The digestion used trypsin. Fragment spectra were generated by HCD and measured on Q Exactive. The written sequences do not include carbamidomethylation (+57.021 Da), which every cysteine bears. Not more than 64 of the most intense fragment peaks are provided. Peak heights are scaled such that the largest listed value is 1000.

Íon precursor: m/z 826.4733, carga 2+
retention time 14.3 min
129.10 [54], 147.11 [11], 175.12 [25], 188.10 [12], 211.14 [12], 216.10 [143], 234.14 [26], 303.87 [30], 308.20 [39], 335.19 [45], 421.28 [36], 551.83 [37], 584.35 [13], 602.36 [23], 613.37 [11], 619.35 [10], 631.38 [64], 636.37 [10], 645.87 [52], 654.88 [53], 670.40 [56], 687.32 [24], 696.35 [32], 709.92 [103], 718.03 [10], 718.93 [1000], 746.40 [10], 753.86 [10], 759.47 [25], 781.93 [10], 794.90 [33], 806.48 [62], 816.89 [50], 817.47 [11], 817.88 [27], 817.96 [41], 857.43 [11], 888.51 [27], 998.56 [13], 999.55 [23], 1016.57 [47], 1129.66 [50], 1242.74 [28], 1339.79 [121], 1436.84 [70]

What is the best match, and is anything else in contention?
TNPPLIQEKPAKTSK (secure)

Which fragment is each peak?
129.10: y1-H2O, 147.11: y1, 188.10: a2, 211.14: internal PL, 216.10: b2, 234.14: y2, 308.20: internal PPL, 335.19: y3, 421.28: internal PPLI, 613.37: y6-H2O, 619.35: b6-NH3, 631.38: y6, 636.37: b6, 670.40: y12 2+, 709.92: y13-H2O 2+, 718.93: y13 2+, 759.47: y7, 817.47: precursor-H2O 2+, 817.96: precursor-NH3 2+, 888.51: y8, 998.56: y9-H2O, 999.55: y9-NH3, 1016.57: y9, 1129.66: y10, 1242.74: y11, 1339.79: y12, 1436.84: y13

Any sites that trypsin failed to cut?
1 in total, after K12.

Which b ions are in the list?
b2 and b6.